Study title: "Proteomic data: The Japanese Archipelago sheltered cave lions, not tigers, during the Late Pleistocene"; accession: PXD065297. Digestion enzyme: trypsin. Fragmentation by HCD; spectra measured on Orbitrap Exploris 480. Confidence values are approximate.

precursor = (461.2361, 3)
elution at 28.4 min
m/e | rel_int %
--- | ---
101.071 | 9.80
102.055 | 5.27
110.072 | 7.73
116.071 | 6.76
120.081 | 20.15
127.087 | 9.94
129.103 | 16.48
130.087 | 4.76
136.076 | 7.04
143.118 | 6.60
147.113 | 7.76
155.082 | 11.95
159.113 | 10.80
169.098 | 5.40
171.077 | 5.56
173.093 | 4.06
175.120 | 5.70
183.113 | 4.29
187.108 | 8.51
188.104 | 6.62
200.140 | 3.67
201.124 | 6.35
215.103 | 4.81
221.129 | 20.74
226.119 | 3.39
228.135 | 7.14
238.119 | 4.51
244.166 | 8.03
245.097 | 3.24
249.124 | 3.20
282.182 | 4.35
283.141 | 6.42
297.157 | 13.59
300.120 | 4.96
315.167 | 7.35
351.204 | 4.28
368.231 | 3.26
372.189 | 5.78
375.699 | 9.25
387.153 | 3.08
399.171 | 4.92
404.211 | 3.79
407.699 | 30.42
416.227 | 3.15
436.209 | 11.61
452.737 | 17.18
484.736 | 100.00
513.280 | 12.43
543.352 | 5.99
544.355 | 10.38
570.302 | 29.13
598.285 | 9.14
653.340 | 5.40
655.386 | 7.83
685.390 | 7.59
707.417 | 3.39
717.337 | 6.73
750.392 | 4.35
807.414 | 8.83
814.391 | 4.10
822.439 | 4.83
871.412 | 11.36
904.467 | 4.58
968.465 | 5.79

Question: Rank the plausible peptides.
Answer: GGISVPGPM[+15.9949]GPSGPR
Estimated confidence: 95%

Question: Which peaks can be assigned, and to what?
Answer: int(PG-28) at 127.087 | int(PG) at 155.082 | int(SV-28) at 159.113 | int(SV-18) at 169.098 | y1 at 175.120 | int(IS-18) at 183.113 | int(SV) at 187.108 | a3 at 200.140 | int(IS) at 201.124 | b3 at 228.135 | int(PM[+15.9949]) at 245.097 | b4-18 at 297.157 | b4 at 315.167 | int(VPGP) at 351.204 | y8-64(2+) at 375.699 | int(PGPM[+15.9949]) at 399.171 | y9-64(2+) at 404.211 | y8(2+) at 407.699 | y4 at 416.227 | y9(2+) at 436.209 | y10-64(2+) at 452.737 | y10(2+) at 484.736 | y5 at 513.280 | y6 at 570.302 | y7-64 at 653.340 | y7 at 717.337 | y8-64 at 750.392 | y9-64 at 807.414 | y8 at 814.391 | y9 at 871.412 | y10-64 at 904.467 | y10 at 968.465

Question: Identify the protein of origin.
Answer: Collagen type I alpha 1 chain (COL1A1, A0A8C8Y4U8, Panthera leo), residues 170 to 184 (not unique: other genes encoding it, 1).

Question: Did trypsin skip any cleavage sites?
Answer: No missed cleavages.

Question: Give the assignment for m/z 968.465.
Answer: Peak at m/z 968.465, assigned y10: the last 10 residues (PGPMGPSGPR), charge 1+.

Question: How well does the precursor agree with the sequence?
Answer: The error is +3.2 ppm relative to the theoretical m/z of 461.2346.